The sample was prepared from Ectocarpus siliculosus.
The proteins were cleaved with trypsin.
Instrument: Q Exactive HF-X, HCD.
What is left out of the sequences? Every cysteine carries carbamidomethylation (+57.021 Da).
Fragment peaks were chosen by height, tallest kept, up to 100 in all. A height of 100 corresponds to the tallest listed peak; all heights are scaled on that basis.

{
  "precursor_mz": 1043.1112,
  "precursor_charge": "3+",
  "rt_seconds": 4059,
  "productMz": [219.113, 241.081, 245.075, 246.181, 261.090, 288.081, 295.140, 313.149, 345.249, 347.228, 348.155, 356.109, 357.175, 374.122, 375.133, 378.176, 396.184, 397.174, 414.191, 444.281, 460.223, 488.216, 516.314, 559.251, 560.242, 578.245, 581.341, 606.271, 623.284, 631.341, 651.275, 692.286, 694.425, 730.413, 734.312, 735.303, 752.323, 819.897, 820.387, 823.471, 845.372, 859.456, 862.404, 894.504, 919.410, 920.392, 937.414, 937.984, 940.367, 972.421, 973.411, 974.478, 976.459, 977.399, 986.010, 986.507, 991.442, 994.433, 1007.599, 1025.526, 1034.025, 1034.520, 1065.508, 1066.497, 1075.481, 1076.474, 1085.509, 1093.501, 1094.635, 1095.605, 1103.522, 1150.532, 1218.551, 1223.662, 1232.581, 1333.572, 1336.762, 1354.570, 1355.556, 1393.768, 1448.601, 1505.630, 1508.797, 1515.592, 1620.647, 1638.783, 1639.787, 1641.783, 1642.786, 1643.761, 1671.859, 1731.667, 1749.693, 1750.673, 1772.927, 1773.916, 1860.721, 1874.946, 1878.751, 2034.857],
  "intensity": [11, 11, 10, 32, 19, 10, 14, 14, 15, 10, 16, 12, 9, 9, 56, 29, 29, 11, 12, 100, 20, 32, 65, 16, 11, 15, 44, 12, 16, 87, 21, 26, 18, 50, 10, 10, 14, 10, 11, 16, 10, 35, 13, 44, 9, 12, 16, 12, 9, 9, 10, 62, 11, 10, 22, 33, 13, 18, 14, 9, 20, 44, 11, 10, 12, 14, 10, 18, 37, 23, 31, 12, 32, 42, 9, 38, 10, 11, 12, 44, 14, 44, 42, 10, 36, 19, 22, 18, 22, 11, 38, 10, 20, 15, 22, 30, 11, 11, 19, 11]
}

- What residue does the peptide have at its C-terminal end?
  Lysine, K.

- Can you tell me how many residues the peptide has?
  29 residues long.

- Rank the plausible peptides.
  {"MENLYTGQGVGVEEDGDDDEDEVDGNVVK": "99%"}

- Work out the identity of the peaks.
  245.075 → int. ED
246.181 → y2
261.090 → b2
288.081 → int. DGD
345.249 → y3
356.109 → int. EED-H2O
357.175 → int. ENL
374.122 → int. EED
375.133 → b3
460.223 → a4
488.216 → b4
516.314 → y5
623.284 → a5
631.341 → y6
651.275 → b5
730.413 → y7
734.312 → b6-H2O
735.303 → b6-NH3
752.323 → b6
859.456 → y8
919.410 → b8-H2O
920.392 → b8-NH3
937.414 → b8
974.478 → y9
977.399 → b9-NH3
994.433 → b9
1065.508 → a10
1075.481 → b10-H2O
1076.474 → b10-NH3
1085.509 → y10-H2O
1093.501 → b10
1103.522 → y10
1150.532 → b11
1218.551 → y11
1333.572 → y12
1448.601 → y13
1505.630 → y14
1620.647 → y15
1731.667 → y16-H2O
1749.693 → y16
1860.721 → y17-H2O
1878.751 → y17
Likely co-fragmented peptide: NPTTYDGLESIAEIHPSIK/2 at m/z 1043.03, with b3 313.149, y3 347.228, y4 444.281, y5 581.341, b6 692.286, y6 694.425, y7 823.471, y8 894.504, b9 991.442, y11 1223.662, y13 1393.768, y14 1508.797, b15 1641.783, y15 1671.859